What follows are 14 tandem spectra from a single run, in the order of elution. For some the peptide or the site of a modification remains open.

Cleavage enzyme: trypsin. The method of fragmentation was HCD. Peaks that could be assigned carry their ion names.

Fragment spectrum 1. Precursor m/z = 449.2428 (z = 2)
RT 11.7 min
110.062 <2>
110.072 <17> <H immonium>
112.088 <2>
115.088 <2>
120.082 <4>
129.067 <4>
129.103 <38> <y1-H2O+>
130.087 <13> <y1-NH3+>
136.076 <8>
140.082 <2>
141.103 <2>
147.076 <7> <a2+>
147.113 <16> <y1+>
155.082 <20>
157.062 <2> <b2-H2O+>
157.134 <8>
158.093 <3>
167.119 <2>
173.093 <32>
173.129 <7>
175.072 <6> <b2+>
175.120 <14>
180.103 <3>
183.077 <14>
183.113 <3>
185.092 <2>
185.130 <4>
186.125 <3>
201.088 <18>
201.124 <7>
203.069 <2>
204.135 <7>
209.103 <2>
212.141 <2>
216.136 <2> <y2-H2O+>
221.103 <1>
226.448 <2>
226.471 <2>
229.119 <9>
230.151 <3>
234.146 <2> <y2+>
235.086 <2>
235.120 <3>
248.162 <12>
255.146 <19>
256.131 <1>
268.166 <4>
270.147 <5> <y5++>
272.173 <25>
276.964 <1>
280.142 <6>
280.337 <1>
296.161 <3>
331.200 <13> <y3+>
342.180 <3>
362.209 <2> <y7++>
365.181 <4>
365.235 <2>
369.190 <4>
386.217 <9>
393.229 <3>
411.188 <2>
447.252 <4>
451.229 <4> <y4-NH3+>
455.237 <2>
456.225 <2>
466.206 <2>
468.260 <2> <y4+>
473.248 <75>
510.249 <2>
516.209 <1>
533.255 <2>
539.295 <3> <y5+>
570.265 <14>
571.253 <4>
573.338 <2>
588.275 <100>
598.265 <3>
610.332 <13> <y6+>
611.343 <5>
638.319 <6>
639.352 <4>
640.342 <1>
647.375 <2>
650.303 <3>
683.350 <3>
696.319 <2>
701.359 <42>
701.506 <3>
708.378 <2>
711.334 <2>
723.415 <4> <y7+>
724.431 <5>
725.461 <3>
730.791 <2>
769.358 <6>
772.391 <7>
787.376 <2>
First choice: SSIAAHPSK, fairly high, 90%
Neutral mass: 896.471 Da | Termini: one end was not made by the enzyme | Stretches of unproven order: none

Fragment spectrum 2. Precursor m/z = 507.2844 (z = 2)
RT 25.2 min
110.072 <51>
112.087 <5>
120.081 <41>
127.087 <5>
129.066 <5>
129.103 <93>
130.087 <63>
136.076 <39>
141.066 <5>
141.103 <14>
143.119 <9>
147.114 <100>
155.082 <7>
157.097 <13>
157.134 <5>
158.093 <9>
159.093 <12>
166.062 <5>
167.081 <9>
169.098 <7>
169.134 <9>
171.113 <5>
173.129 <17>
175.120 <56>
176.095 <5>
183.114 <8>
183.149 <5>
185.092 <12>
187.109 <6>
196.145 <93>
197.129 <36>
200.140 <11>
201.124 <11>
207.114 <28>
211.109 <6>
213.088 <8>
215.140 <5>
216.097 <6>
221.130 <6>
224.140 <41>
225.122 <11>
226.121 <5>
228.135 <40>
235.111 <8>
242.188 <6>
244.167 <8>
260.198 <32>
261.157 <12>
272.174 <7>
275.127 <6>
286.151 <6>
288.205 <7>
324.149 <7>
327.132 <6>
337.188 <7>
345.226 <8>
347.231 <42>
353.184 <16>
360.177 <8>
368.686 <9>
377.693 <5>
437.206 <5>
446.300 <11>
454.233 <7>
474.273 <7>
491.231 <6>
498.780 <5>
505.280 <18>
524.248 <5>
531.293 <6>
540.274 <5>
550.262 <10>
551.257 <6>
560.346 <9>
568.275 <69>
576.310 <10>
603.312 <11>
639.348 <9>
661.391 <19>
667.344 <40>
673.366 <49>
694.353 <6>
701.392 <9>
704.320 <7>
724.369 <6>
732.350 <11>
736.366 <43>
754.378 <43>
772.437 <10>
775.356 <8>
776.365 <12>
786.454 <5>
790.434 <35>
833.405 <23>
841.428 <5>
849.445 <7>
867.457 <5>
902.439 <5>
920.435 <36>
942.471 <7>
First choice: not identified
Neutral mass: 1012.554 Da

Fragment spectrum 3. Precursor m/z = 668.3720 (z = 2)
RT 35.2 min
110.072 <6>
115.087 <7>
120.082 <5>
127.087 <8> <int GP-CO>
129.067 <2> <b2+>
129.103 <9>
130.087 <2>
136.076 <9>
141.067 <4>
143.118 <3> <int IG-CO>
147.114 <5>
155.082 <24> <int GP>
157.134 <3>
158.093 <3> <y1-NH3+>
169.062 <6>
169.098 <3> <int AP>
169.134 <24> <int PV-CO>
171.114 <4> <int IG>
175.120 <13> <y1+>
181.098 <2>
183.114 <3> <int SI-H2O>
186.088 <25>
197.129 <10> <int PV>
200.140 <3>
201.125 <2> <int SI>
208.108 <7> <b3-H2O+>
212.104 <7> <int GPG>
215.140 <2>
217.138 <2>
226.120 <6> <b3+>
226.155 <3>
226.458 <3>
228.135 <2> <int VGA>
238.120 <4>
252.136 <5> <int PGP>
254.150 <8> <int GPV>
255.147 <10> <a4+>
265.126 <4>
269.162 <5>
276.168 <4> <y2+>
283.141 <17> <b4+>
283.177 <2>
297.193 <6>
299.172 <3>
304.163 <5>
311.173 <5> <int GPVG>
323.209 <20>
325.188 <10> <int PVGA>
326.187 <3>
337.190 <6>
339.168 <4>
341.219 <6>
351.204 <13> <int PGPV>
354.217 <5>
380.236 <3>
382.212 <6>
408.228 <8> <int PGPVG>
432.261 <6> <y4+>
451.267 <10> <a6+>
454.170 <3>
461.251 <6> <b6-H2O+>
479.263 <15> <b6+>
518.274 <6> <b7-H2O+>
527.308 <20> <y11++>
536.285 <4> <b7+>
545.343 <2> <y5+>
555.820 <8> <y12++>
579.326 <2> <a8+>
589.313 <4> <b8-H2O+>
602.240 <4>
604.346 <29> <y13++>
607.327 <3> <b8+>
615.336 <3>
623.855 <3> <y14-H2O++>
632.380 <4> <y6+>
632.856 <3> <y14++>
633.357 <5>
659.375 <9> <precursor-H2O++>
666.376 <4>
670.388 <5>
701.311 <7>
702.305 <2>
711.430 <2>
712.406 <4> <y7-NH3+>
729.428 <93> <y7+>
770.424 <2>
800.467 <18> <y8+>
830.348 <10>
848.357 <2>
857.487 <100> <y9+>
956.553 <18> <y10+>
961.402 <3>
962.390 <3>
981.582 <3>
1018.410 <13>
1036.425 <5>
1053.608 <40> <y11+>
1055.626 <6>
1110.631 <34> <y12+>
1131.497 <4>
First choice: AGPGPVGAPSIGVTR, medium, 75%; else none of these, very low, 25%
Neutral mass: 1334.729 Da

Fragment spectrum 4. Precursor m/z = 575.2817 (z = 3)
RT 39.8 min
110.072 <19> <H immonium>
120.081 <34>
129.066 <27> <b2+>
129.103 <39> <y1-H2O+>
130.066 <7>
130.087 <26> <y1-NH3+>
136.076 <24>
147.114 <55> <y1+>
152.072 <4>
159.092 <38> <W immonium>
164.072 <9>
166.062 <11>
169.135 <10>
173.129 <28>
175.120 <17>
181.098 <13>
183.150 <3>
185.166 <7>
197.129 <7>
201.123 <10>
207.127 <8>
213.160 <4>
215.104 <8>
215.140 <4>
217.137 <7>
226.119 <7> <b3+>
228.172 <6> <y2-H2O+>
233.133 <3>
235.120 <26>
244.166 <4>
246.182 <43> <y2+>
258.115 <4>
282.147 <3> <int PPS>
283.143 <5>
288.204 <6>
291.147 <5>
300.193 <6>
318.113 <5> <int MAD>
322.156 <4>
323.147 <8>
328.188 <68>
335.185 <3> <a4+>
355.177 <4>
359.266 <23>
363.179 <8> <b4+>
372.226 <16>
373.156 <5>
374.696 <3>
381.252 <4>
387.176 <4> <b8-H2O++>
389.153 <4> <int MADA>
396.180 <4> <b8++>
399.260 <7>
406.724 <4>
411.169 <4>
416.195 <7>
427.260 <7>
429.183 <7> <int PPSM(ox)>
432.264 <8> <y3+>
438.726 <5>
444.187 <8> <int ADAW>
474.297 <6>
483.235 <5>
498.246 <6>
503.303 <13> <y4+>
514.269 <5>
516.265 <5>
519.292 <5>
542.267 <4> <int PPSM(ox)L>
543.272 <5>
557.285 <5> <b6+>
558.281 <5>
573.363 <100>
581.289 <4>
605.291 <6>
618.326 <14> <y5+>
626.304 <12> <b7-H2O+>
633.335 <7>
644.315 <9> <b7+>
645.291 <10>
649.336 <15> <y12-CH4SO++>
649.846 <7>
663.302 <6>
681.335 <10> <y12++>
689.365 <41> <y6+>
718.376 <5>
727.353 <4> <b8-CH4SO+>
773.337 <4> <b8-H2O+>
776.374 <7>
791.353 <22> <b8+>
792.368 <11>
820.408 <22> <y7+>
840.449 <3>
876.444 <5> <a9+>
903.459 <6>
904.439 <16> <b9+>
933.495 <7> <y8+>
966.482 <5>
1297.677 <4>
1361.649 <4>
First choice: GAPHPPSM(ox)LMADAWVK, high, 99%
Neutral mass: 1722.823 Da | Stretches of unproven order: G1-A2

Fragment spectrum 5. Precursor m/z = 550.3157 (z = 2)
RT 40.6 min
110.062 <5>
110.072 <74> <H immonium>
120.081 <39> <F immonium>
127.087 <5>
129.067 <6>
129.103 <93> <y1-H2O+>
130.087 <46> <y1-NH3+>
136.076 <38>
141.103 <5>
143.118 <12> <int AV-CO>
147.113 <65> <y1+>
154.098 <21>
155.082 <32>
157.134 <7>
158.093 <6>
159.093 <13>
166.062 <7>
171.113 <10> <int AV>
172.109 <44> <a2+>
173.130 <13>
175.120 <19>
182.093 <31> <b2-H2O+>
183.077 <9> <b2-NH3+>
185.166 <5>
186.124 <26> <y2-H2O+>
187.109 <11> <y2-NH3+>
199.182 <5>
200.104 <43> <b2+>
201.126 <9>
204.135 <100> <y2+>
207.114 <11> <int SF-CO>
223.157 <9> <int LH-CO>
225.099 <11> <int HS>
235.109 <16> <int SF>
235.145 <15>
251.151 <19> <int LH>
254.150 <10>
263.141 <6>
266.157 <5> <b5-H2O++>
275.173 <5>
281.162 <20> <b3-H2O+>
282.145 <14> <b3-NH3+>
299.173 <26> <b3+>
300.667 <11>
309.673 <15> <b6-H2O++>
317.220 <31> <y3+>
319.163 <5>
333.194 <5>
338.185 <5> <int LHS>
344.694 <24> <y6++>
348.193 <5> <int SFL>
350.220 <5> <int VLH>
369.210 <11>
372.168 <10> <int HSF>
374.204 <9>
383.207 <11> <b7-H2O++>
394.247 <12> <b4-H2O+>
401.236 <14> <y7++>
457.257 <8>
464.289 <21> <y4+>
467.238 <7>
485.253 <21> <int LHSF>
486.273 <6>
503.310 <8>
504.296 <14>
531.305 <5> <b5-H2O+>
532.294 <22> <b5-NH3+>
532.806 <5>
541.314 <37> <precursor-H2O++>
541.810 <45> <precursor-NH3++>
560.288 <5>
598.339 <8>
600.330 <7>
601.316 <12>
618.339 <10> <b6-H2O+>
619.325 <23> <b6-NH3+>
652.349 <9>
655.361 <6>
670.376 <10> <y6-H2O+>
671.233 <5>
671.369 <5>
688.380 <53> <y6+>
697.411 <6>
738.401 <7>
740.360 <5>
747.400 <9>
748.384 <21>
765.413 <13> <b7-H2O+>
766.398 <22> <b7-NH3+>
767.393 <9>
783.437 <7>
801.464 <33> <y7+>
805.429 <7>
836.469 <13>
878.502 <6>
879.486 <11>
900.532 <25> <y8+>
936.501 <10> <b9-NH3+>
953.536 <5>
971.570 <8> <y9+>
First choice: QAVLHSFLGK, high, 99%
Neutral mass: 1098.617 Da | Termini: one end was not made by the enzyme | Stretches of unproven order: H5-S6

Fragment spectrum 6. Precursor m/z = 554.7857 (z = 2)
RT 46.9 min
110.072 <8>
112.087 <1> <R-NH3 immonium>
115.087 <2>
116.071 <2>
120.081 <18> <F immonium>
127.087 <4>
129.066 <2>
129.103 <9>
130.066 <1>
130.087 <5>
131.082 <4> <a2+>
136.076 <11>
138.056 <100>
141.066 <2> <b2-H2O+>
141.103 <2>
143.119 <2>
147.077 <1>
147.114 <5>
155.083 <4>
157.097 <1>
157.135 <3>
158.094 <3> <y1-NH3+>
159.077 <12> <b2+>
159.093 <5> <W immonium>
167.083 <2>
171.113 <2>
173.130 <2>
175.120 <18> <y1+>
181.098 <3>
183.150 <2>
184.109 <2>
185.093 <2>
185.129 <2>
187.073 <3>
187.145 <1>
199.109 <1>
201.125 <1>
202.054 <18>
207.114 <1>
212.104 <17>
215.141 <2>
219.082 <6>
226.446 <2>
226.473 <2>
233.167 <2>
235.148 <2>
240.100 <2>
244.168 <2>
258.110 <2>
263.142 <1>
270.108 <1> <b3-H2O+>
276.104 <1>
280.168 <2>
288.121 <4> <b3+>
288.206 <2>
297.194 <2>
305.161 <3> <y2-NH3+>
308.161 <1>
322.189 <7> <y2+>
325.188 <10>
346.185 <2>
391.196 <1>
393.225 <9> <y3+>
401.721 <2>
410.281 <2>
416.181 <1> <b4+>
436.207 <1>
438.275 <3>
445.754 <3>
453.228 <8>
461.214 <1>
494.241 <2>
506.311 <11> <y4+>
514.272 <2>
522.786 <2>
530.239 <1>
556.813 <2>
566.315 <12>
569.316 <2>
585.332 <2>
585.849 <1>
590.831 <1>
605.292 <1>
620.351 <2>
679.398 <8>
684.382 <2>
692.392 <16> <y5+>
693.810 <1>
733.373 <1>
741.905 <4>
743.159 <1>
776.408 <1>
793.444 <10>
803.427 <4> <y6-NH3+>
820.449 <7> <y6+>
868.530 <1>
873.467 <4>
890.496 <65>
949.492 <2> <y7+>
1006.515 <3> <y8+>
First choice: TGEQWLAFR isolated at M+1, high, 99%
Neutral mass: 1107.557 Da (M+1 peak) | Stretches of unproven order: none
Probably mixed in: AM(ox)PNILMFR/2 at m/z 554.79, with b2+ 219.082, y3+ 453.228, y4+ 566.315, y5+ 679.398, y6+ 793.444, y7+ 890.496

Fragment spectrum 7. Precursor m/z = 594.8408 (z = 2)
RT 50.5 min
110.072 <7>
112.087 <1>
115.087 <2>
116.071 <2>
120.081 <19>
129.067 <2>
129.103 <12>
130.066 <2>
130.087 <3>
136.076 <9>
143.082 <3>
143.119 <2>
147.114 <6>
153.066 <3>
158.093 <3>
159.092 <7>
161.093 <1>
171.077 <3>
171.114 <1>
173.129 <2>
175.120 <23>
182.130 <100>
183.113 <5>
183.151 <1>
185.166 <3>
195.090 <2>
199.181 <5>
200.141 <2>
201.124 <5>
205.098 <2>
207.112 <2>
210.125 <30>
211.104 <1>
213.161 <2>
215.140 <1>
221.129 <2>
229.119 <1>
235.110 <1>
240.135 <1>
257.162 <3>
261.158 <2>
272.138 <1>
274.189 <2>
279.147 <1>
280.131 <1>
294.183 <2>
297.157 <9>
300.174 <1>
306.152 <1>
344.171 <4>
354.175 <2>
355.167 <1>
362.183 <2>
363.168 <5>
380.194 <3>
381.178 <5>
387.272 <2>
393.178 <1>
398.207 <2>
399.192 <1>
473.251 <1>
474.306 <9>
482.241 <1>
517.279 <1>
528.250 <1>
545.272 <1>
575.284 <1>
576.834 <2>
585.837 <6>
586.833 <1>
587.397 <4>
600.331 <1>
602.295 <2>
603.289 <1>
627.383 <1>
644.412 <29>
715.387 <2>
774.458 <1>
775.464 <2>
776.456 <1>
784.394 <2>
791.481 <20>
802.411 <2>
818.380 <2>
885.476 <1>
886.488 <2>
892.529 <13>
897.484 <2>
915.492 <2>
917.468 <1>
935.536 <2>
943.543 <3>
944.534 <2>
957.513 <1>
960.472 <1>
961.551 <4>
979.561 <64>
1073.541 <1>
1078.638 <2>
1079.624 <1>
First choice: unassigned
Neutral mass: 1187.667 Da

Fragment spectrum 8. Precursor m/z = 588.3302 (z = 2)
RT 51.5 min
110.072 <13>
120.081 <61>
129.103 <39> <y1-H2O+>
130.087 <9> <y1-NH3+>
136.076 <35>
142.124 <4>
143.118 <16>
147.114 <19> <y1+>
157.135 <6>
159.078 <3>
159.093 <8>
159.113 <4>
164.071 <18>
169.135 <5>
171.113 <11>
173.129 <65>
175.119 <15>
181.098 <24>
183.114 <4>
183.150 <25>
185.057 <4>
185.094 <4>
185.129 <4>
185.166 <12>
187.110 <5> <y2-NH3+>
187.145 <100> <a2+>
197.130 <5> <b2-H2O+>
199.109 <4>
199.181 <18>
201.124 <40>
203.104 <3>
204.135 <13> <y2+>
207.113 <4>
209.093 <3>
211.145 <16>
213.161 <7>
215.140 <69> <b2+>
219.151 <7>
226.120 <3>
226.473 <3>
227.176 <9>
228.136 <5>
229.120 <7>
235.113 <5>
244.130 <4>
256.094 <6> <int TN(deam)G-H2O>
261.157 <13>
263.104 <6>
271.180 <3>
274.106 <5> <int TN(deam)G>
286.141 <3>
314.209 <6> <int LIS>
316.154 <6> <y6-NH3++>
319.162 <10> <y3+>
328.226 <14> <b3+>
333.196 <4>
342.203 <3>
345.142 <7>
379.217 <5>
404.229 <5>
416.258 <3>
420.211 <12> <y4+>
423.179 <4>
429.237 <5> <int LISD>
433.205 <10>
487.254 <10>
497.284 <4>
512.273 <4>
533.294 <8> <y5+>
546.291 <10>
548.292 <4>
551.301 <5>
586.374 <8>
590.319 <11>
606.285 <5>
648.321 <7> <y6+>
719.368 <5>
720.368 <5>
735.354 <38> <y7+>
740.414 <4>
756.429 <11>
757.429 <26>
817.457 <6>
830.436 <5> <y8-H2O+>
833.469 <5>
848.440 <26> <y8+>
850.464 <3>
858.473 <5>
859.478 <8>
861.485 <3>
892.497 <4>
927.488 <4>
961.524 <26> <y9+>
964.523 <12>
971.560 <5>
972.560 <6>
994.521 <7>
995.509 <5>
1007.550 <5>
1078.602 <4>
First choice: TLLISDLTN(deam)GK, high, 99%
Neutral mass: 1174.646 Da | Stretches of unproven order: T1-L2

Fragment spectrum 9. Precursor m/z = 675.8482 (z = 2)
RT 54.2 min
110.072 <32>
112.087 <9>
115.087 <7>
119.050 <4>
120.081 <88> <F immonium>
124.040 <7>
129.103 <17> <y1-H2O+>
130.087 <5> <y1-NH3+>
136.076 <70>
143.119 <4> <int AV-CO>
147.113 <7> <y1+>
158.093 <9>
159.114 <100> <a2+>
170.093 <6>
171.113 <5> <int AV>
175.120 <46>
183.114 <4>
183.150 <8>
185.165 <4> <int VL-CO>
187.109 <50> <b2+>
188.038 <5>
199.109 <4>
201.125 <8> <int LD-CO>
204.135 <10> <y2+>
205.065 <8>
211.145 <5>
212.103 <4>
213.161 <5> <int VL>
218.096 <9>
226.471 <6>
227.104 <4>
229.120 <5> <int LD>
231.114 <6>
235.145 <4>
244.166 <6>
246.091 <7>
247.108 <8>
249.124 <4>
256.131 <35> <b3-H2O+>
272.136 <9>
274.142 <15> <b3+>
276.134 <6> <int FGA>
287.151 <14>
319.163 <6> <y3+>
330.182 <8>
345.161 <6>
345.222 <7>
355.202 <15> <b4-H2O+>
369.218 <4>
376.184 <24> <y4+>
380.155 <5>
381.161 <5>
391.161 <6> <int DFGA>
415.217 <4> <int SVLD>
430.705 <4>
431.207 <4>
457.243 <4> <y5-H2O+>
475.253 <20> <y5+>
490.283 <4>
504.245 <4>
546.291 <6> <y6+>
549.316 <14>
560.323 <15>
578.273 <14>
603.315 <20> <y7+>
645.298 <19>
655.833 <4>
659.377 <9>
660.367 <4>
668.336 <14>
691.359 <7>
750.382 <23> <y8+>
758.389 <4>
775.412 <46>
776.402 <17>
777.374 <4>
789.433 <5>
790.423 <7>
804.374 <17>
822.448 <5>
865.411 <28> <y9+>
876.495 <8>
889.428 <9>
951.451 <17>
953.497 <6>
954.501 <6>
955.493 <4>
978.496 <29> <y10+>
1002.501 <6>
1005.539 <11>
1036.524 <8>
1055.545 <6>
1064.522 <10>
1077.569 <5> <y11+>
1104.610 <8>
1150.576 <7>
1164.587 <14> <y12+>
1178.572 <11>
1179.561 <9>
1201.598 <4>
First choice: SVSVLDFGAVGDGK, high, 99%
Neutral mass: 1349.682 Da | Termini: one end was not made by the enzyme | Stretches of unproven order: S1-V2

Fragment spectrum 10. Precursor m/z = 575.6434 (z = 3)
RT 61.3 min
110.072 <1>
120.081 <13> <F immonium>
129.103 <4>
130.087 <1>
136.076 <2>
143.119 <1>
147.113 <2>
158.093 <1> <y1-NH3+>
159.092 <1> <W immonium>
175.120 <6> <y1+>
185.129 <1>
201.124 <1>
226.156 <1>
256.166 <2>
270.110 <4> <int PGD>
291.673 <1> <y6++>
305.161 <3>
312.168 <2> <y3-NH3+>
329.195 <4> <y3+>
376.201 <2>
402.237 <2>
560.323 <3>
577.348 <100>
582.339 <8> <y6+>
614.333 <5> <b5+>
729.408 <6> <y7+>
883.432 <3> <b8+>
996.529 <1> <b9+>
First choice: KEWGIPGDLFGT(-h2o)LPGR, low, 40%; else none of these, low, 60%
Neutral mass: 1723.908 Da

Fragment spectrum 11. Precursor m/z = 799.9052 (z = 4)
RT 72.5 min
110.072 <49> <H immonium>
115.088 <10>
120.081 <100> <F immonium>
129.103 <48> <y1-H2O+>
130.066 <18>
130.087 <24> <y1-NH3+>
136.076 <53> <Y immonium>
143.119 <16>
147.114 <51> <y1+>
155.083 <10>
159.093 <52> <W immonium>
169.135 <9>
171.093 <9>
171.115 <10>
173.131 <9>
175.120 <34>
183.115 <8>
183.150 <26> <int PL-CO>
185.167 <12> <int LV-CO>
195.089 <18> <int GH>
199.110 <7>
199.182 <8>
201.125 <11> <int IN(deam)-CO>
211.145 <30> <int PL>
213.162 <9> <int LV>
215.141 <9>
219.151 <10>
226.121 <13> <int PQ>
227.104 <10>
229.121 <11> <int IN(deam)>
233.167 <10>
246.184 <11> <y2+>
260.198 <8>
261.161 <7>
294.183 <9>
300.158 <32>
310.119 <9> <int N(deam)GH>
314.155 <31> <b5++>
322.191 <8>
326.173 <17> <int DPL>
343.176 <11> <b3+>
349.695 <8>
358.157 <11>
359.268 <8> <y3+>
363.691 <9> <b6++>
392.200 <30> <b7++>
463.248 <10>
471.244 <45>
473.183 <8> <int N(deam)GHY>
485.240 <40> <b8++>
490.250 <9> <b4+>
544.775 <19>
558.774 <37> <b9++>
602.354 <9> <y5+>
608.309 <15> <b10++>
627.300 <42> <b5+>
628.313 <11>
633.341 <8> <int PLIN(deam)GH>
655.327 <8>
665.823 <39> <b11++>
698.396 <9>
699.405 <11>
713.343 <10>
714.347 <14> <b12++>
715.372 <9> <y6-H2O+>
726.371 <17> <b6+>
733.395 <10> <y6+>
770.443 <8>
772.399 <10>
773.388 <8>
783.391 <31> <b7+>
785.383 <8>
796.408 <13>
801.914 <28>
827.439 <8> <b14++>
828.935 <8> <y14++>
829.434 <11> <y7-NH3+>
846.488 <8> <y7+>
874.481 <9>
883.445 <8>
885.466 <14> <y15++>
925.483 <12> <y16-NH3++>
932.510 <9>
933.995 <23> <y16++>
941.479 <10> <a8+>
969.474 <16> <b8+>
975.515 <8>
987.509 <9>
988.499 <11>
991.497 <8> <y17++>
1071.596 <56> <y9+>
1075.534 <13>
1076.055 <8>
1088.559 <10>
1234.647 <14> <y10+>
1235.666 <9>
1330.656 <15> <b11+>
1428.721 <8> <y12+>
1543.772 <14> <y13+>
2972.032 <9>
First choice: ARDFHVGWFVDPLIN(deam)GHYPQIMQDLVK, fairly high, 95%
Neutral mass: 3195.592 Da | Stretches of unproven order: A1-D3, G16-H17, P19-Q20, Q23-D24

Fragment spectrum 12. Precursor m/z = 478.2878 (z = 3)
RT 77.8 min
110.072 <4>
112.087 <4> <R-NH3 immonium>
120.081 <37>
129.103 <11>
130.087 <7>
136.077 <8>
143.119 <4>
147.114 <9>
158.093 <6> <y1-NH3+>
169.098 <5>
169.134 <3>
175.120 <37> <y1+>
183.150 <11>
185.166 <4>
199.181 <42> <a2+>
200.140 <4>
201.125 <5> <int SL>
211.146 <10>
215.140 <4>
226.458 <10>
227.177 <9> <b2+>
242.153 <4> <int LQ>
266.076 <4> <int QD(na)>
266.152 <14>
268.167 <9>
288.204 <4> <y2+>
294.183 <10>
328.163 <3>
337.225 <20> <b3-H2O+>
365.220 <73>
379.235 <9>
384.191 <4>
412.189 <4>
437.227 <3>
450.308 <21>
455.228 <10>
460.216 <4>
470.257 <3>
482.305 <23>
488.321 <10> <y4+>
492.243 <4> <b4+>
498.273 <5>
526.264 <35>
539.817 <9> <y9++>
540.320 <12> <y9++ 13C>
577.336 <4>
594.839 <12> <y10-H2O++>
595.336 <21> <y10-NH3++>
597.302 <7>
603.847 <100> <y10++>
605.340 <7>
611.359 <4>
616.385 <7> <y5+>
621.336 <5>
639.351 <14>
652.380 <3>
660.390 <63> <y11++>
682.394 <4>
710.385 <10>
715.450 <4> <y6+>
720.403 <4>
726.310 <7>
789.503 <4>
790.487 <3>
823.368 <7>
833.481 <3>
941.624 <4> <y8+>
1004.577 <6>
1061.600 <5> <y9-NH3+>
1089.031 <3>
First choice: LLQDLIVQSLLR + a sodium ion in place of a proton (+21.982 Da) (site open), fairly high, 90%
Neutral mass: 1431.842 Da

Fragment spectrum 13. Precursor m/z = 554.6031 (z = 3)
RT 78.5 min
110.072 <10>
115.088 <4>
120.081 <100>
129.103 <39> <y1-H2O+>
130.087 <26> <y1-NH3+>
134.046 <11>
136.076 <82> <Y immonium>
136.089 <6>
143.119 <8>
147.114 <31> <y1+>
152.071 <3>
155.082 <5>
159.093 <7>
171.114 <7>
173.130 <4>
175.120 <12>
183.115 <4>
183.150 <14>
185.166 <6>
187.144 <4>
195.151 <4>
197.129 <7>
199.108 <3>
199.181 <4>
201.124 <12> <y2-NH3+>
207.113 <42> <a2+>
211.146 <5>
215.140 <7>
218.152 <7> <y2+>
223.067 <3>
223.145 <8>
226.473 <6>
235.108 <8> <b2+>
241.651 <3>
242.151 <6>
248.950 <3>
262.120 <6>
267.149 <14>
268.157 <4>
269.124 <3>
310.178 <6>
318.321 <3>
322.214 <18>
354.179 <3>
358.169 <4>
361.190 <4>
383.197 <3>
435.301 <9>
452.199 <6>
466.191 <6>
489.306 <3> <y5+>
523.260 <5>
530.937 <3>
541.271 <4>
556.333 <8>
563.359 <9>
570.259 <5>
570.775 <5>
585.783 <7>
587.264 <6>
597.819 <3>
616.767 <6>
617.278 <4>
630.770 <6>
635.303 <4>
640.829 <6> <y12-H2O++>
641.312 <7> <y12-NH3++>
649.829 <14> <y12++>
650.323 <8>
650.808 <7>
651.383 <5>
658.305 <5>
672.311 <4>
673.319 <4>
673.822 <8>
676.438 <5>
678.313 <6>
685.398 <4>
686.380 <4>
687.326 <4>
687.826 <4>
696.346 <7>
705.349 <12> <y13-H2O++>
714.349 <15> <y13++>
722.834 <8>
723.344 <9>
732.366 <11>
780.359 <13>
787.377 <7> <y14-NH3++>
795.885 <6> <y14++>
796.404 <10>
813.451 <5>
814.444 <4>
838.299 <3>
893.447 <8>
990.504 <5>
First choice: AYESILSEIESLAAK with a calcium ion in place of two protons (+37.947 Da) (unlocalised), very low, 35%; else none of these, medium, 65%
Neutral mass: 1660.787 Da

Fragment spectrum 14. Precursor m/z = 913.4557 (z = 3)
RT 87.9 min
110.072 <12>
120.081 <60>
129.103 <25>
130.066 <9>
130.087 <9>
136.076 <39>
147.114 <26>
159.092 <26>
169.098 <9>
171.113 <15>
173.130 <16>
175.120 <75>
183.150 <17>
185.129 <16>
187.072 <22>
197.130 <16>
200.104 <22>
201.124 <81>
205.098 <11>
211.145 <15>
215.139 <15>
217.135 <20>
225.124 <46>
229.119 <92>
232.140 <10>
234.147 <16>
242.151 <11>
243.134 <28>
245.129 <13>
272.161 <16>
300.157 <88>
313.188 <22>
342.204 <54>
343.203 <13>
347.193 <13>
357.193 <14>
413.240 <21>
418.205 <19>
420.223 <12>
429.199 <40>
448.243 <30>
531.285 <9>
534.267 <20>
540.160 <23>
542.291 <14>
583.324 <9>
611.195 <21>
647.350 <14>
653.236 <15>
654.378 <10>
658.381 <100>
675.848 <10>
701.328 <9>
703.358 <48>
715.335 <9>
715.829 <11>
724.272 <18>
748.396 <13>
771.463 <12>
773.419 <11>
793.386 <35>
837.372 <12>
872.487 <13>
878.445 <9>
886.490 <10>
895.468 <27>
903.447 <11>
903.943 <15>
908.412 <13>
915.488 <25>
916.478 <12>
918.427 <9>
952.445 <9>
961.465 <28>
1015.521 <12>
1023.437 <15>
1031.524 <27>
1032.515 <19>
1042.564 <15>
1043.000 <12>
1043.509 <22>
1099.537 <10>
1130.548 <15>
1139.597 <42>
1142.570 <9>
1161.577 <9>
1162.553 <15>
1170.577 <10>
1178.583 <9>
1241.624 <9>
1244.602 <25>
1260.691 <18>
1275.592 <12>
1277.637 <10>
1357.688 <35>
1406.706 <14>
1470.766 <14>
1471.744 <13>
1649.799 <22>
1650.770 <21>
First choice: not identified
Neutral mass: 2737.345 Da